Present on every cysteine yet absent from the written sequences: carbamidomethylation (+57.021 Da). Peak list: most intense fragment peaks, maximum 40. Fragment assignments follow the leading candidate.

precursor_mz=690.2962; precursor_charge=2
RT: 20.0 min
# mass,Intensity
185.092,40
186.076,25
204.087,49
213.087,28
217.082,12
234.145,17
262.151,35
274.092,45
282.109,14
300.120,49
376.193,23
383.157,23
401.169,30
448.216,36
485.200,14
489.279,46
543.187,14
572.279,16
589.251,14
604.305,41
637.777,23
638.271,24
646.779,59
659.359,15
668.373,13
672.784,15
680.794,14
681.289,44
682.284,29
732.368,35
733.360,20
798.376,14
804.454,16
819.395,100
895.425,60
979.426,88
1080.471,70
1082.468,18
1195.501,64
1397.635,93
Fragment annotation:
y2 262.151
y3 376.193
y4 489.279
y5 604.305
y6 732.368
y7 819.395
y8 979.426
y9 1080.471
y10 1195.501
y11++ 646.779
b2 185.092
b3 300.120
b4 401.169
y10-H2O++ 589.251
y11-H2O++ 637.777
y11-NH3++ 638.271
b3-H2O 282.109
b4-H2O 383.157
b5-H2O 543.187
parent-H2O++ 681.289
int PD 213.087
int DT 217.082
Peptide call: SPDTCSQDLNSR
Reliability: 0.99
Mods: only the fixed ones | Precursor mass error: -0.3 ppm | Matched intensity: 63% | Bonds covered: 10 of 11

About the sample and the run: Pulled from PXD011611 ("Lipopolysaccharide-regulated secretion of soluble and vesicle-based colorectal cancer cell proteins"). Organism: Homo sapiens. Six colorectal cancer cell lines were exposed to lipopolysaccharide or left untreated to mimic perioperative bacterial product exposure. Their secretomes were split into soluble and extracellular vesicle fractions and profiled by label-free proteomics. Sample conditions: health: colorectal cancer. Proteins were proteolysed with trypsin. The instrument was Q Exactive, and the fragmentation method was HCD.